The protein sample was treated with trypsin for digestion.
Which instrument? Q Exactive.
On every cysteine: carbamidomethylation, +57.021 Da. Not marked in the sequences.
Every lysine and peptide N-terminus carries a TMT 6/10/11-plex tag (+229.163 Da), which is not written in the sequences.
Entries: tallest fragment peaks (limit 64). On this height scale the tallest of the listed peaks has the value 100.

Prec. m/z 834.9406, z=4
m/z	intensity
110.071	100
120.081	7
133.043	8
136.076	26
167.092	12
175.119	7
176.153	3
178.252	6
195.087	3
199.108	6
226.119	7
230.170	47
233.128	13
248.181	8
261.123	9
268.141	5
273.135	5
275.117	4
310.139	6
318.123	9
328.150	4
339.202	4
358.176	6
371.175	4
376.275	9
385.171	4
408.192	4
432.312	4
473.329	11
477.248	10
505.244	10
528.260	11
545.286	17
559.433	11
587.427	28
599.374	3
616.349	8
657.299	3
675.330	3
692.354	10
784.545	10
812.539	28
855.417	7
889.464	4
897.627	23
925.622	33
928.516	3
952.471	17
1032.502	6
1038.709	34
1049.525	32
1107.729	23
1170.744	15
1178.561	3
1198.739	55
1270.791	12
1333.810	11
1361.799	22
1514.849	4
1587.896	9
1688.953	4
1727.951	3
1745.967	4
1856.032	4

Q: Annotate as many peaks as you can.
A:
y1 +R	175.119
y4 +PLC	545.286
y5 +F	692.354
y6 +Y	855.417
y7 +P	952.471
y8 +P	1049.525
y9 +E	1178.561
b1 +K	587.427
b3 +PQ	812.539
b4 +I	925.622
b5 +I	1038.709
b6 +C	1198.739
b7 +Y	1361.799
b9 +PE	1587.896
b10 +T	1688.953
b11 +G	1745.967
y2-NH3	318.123
y4-NH3	528.260
y5-NH3	675.330
y8-NH3	1032.502
b11-H2O	1727.951
a1	559.433
a3	784.545
a4	897.627
a6	1170.744
a7	1333.810
internal GH-CO	167.092
internal GH	195.087
internal PQ	226.119
internal YP-CO	233.128
internal YP	261.123
internal PET-H2O	310.139
internal PET	328.150
internal PQI	339.202
internal PPY	358.176
internal PLC	371.175
internal PETG	385.171
internal PYF	408.192
internal PPYF	505.244
H immonium	110.071
F immonium	120.081
C(cam) immonium	133.043
Y immonium	136.076
whole tag	230.170

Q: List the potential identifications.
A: KPQIICYPETGHYIEPPYFPLCR (near certain, 99%)

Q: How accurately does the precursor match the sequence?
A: By calculation the m/z is 834.9383, which means an error of +2.8 ppm.